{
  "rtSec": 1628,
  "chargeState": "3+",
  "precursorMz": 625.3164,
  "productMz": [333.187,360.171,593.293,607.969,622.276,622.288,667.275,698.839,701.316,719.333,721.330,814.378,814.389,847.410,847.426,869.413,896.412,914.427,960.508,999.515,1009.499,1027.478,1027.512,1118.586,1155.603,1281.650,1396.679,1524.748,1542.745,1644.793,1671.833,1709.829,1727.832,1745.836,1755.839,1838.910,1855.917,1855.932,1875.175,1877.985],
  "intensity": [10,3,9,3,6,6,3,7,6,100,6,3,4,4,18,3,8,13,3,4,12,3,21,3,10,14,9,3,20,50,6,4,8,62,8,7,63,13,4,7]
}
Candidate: KTTFDYGTIKPSSDGTR
How sure: 99%
Other candidates: -
Precursor mass error: +3.0 ppm; Intensity explained: 70%; Bond coverage: 10 of 16; Termini: one end was not made by the enzyme; Order taken from the database: T3-F4, G7-T8, S12-D14, G15-R17
Identified fragments: {"y3": 333.187, "y6": 622.276, "y7": 719.333, "y7++": 360.171, "y8": 847.426, "y9": 960.508, "y11": 1118.586, "y12": 1281.650, "y13": 1396.679, "y13++": 698.839, "y15": 1644.793, "y16": 1745.836, "b5": 593.293, "b8": 914.427, "b9": 1027.512, "b10": 1155.603, "y7-H2O": 701.316, "y15-NH3++": 814.389, "y16-H2O": 1727.832, "b8-H2O": 896.412, "b9-H2O": 1009.499, "b14-NH3": 1524.748, "a9": 999.515}

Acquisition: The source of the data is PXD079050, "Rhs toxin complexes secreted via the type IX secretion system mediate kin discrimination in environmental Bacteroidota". Organism: Chryseobacterium nematophagum. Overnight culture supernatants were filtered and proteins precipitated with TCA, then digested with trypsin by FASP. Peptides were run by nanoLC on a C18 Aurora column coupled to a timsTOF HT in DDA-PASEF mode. Conditions of this sample: material: culture supernatant (secreted proteins); genotype: wild type; time: overnight culture; extract: TCA precipitation. Enzyme: trypsin. Acquired on timsTOF HT.